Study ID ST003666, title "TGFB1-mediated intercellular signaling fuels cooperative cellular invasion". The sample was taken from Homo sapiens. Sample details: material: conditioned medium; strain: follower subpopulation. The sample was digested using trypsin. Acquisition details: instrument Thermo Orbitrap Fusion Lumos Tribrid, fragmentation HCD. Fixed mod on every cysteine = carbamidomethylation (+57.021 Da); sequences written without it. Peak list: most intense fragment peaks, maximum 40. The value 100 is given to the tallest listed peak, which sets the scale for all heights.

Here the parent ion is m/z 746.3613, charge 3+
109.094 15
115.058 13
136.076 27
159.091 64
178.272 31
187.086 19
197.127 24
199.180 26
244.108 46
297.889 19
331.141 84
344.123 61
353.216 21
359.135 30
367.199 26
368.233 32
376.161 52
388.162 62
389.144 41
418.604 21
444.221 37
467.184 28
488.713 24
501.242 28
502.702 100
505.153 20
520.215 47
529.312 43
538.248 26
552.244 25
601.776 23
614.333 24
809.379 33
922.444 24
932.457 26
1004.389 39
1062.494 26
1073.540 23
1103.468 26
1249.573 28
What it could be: {"DGHHHYEGAVVILDAGAQYGK": "very likely, 90%"}
Modified residues: none
Elemental formula: C99H145N29O31
Monoisotopic mass: 2236.0661 Da
Mass error: -1.8 ppm
Share of listed intensity explained: 24%
Cleavages seen: 6 of 20
Protein match: GMP synthase [glutamine-hydrolyzing] (GMPS, P49915)
Location: 19-39
Taxon: Homo sapiens
Precursor neutral mass: 2236.062 Da
Stretches of unproven order: D1-G8, D14-Q18, Y19-K21
Labelled peaks:
109.094 15 ?
115.058 13 ?
136.076 27 immonium Y
159.091 64 ?
178.272 31 ?
187.086 19 ?
197.127 24 ?
199.180 26 ?
244.108 46 ?
297.889 19 ?
331.141 84 ?
344.123 61 ?
353.216 21 ?
359.135 30 ?
367.199 26 y3
368.233 32 ?
376.161 52 ?
388.162 62 ?
389.144 41 ?
418.604 21 ?
444.221 37 ?
467.184 28 b8^2
488.713 24 ?
501.242 28 ?
502.702 100 b9^2
505.153 20 ?
520.215 47 ?
529.312 43 ?
538.248 26 ?
552.244 25 b10^2
601.776 23 b11^2
614.333 24 ?
809.379 33 y8
922.444 24 ?
932.457 26 ?
1004.389 39 b9
1062.494 26 ?
1073.540 23 ?
1103.468 26 b10
1249.573 28 ?